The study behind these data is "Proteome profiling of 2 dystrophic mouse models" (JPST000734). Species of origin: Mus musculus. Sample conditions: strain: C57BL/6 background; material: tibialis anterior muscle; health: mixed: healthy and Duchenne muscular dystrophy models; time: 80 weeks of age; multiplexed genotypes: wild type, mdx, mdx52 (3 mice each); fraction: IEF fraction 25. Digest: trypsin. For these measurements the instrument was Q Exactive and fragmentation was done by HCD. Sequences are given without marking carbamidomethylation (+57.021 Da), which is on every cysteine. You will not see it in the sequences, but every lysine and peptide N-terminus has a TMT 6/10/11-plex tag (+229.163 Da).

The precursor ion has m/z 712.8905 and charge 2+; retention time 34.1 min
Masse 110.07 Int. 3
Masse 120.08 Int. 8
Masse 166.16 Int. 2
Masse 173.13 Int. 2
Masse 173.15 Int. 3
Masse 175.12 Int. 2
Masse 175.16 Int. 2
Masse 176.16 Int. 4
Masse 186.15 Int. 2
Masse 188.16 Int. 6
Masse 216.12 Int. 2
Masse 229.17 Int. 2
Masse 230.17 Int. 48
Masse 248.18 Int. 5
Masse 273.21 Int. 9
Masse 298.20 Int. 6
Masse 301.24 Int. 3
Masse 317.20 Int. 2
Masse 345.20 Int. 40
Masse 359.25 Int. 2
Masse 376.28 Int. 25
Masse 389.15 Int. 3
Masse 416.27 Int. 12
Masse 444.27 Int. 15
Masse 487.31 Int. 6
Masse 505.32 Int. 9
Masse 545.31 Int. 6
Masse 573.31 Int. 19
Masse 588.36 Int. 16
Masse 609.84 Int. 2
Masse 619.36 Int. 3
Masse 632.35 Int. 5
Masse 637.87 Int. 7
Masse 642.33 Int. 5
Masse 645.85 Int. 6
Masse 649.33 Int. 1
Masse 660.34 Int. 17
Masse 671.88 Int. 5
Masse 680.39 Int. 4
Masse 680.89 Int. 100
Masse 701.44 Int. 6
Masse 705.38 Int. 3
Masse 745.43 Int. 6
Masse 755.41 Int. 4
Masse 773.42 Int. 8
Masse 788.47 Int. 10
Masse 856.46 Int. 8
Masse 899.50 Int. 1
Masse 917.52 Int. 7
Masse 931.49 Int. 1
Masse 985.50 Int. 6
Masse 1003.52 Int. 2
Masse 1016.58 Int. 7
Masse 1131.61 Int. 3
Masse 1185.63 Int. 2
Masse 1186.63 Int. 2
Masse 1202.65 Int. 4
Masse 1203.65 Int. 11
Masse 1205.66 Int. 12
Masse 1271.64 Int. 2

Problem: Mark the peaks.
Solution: 376.28 (y1); 505.32 (y2); 345.20 (b1); 444.27 (b2); 573.31 (b3); 660.34 (b4); 773.42 (b5); 359.25 (y1-NH3); 487.31 (y2-H2O); 588.36 (y3-CH4SO); 701.44 (y4-CH4SO); 788.47 (y5-CH4SO); 917.52 (y6-CH4SO); 1016.58 (y7-CH4SO); 642.33 (b4-H2O); 755.41 (b5-H2O); 856.46 (b6-CH4SO); 985.50 (b7-CH4SO); 317.20 (a1); 416.27 (a2); 545.31 (a3); 632.35 (a4); 745.43 (a5); 680.89 (prec-CH4SO^2); 230.17 (whole tag)

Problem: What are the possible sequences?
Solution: DVESLM(ox)EK
Estimated confidence: very strong

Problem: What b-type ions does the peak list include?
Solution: b1, b2, b3, b4 and b5.

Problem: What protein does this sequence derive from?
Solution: Coiled-coil domain-containing protein 91 (Ccdc91, Q9D8L5), residues 159 to 166.